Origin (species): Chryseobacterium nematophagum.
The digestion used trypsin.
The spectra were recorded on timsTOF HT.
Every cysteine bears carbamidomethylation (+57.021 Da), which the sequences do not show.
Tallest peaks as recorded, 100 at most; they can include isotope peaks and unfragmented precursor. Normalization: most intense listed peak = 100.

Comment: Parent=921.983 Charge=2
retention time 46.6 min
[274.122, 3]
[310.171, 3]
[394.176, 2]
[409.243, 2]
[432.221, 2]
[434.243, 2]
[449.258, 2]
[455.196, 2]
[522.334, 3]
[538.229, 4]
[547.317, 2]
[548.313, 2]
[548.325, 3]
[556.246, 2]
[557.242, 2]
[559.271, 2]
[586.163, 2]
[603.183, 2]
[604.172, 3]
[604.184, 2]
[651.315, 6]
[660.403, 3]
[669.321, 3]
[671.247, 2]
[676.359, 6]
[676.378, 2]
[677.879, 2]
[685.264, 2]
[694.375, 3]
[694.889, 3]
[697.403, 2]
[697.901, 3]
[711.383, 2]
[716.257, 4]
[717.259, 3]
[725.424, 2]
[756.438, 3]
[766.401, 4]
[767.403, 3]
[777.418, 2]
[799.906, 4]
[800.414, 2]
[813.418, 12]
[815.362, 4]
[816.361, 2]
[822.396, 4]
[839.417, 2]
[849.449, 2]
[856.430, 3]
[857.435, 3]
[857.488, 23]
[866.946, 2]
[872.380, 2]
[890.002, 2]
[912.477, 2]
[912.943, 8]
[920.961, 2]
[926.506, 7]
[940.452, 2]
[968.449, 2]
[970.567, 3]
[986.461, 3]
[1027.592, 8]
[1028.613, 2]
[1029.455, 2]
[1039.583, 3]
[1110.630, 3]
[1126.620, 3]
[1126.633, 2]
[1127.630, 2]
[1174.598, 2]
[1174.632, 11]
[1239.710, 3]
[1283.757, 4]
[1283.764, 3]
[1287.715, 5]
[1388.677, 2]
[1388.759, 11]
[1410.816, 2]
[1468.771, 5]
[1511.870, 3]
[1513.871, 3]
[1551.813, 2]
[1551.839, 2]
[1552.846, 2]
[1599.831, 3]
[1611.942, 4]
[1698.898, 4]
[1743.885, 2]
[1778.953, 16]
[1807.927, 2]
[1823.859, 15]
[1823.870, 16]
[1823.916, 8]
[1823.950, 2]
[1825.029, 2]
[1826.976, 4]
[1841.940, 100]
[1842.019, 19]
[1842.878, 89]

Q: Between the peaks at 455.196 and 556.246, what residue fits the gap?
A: A difference of 101.050 is observed; it matches threonine (T), residue mass 101.048.

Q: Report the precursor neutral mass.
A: (m/z − 1.00728) × 2 = 1841.951 Da.

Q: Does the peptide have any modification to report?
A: Yes. Present: oxidation on M7.

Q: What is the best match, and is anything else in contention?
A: GSFYTIM(ox)GLPTHLVYK [0.99]

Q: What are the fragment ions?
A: 857.488 y7, 1388.759 y12, 1174.632 y10, 1027.592 y9, 651.315 b6-H2O, 1287.715 y11, 538.229 b5-H2O, 1698.898 y14, 694.889 y12++, 1110.630 y10-CH4SO, 274.122 b3-H2O, 310.171 y2, 522.334 y4, 986.461 b9, 669.321 b6, 970.567 y8, 968.449 b9-H2O, 556.246 b5, 1551.813 y13, 455.196 b4, 409.243 y3

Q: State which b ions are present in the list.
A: b4, b5, b6 and b9.

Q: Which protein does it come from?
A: dTTP/UTP pyrophosphatase (maf, A0A3M7LE21), residues 164 to 179.